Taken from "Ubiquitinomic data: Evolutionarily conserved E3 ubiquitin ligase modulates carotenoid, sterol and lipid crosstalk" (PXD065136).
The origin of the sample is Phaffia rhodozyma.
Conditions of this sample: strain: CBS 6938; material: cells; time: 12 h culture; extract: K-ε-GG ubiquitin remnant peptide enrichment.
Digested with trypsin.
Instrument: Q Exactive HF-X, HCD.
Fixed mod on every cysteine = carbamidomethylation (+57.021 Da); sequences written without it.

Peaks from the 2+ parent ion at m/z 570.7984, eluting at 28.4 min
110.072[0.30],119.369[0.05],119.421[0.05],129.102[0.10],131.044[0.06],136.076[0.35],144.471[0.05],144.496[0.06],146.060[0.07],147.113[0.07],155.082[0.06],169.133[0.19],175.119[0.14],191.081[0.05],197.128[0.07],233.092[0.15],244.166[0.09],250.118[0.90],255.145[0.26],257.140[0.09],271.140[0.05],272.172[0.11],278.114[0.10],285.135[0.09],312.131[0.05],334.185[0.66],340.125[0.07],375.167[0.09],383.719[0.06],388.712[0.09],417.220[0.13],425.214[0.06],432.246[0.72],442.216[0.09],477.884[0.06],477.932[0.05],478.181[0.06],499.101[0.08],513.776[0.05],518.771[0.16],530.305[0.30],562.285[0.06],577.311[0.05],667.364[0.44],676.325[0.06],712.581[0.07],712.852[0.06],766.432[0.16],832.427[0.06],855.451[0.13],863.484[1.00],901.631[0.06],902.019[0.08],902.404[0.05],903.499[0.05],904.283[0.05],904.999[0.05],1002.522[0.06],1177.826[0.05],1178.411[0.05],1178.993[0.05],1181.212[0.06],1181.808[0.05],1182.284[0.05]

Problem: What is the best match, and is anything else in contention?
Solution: NYPVHLQNR
Certainty: confident, 99%
Alternatives: none

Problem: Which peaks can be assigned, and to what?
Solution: imm. H 110.072 | imm. Y 136.076 | internal PV-CO 169.133 | y1 175.119 | internal PV 197.128 | a2 250.118 | y4-NH3 2+ 257.140 | b2 278.114 | y5 2+ 334.185 | b3 375.167 | y6 2+ 383.719 | y3 417.220 | y7 2+ 432.246 | y8 2+ 513.776 | y4 530.305 | parent-NH3 2+ 562.285 | y5 667.364 | y6 766.432 | y7 863.484

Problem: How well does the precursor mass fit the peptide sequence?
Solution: The theoretical m/z is 570.7991, which gives an error of -1.2 ppm.

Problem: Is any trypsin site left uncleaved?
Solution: No missed sites.